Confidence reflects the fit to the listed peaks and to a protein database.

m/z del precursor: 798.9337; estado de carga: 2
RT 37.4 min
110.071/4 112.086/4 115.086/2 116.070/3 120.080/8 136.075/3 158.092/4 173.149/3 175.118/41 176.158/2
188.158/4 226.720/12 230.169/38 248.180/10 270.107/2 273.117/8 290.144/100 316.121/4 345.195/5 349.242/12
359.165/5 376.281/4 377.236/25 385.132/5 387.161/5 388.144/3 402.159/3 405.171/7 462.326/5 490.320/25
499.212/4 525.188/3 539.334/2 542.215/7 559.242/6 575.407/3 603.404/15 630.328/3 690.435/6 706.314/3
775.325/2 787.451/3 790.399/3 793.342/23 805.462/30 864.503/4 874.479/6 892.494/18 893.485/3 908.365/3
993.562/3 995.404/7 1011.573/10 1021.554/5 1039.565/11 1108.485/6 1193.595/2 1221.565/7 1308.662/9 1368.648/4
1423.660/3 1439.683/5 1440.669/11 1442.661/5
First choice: [TMT6plex]-DGIDWLEYK[TMT6plex] [80%] or [TMT6plex]-FLDWTVETLSR isolated at M+1 [15%]
More than one sequence is compatible with the scan.
Precursor neutral mass: 1595.853 Da
Matched peaks, assuming the first:
136.075 Imm-Y
230.169 whole tag
345.195 b1
376.281 y1
539.334 y2
630.328 b4
790.399 precursor-17^2
1193.595 a8
1221.565 b8

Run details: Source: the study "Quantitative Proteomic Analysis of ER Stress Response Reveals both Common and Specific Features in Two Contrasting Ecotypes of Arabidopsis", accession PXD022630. Species: Arabidopsis thaliana. The study compares the proteome response to endoplasmic reticulum stress, induced by tunicamycin, in seedlings of two Arabidopsis ecotypes (Col and Ler) differing in stress sensitivity, with a bzip28 bzip60 double mutant in the Col background as a further control. Untreated and treated seedlings were analysed in three biological replicates using TMT isobaric labelling, so each run holds a mix of conditions. The sample: material: whole seedlings. Proteins were proteolysed with trypsin. The instrument was Q Exactive, and the fragmentation method was HCD.